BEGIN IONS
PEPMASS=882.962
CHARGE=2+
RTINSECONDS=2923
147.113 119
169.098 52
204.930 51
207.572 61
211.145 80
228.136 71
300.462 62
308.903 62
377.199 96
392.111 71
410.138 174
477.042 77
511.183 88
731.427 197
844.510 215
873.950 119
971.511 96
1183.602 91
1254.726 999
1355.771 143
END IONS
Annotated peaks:
* 147.113 = y1 +K
* 377.199 = y3 +TE
* 731.427 = y7
* 844.510 = y8 +I
* 1254.726 = y12
* 1355.771 = y13 +T
* 410.138 = b3 +FDM(+15.99)
* 511.183 = b4 +T
* 873.950 = p-H2O++
* 169.098 = internal PA
Likeliest peptide: FDM(+15.99)TPAELIAGIITEK
Reliability: high
Mods: oxidation on M3; Elemental formula: C79H129N17O26S; Share of listed intensity explained: 75%; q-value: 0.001; Precursor neutral mass: 1763.909 Da; Cleavage: one end was not made by the enzyme; Order not shown by the fragments: F1-M3, P5-L8, A10-I13, T14-E15

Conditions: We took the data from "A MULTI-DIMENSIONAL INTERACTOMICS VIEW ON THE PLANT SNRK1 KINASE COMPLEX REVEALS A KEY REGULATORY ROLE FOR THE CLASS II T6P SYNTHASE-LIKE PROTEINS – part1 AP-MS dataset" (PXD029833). Derived from Arabidopsis thaliana. Digest: trypsin.